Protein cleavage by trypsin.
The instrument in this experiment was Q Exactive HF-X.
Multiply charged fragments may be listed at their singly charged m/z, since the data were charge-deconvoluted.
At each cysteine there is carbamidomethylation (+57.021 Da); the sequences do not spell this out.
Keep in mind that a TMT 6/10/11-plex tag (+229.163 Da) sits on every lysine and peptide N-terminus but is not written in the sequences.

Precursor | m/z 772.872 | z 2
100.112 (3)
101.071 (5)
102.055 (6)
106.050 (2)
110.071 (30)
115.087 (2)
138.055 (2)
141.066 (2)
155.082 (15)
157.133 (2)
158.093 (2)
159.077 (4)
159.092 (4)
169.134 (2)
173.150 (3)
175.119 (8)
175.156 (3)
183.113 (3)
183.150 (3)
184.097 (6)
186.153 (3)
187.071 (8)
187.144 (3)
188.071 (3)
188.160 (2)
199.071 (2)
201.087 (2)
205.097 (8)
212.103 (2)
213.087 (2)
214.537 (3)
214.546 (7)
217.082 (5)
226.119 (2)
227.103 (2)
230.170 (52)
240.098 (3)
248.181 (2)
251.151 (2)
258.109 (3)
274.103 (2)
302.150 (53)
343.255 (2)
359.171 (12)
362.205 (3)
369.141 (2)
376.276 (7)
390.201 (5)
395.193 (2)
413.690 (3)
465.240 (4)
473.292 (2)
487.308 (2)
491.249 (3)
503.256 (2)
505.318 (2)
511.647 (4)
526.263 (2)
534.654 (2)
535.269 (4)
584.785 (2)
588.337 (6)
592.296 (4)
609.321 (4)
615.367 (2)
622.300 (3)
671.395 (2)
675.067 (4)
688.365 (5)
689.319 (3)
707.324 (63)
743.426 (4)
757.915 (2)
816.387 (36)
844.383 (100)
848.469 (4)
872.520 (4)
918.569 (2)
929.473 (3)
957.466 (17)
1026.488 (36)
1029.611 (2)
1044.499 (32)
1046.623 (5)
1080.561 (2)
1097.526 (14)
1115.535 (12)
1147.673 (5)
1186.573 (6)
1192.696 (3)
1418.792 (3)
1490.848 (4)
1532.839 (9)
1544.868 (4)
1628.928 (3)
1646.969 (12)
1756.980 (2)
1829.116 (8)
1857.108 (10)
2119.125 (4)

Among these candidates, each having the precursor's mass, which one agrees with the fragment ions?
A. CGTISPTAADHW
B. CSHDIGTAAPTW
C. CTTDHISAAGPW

(C)
Matches among the b and y ions: 2 for A, 2 for B and 13 for C.

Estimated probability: 99%
Fragment assignments: 205.097 -> y1; 302.150 -> y2; 359.171 -> y3; 390.201 -> b1; 491.249 -> b2; 592.296 -> b3; 707.324 -> b4; 844.383 -> b5; 957.466 -> b6; 1044.499 -> b7; 1115.535 -> b8; 1186.573 -> b9; 622.300 -> b10 2+; 689.319 -> b4-H2O; 1026.488 -> b7-H2O; 1097.526 -> b8-H2O; 584.785 -> b9-H2O 2+; 362.205 -> a1; 816.387 -> a5; 929.473 -> a6; 141.066 -> SA-H2O internal; 155.082 -> GP internal; 159.077 -> SA internal; 199.071 -> TD-H2O internal; 217.082 -> TD internal; 226.119 -> AGP internal; 251.151 -> HI internal; 110.071 -> immonium H; 159.092 -> immonium W; 230.170 -> intact tag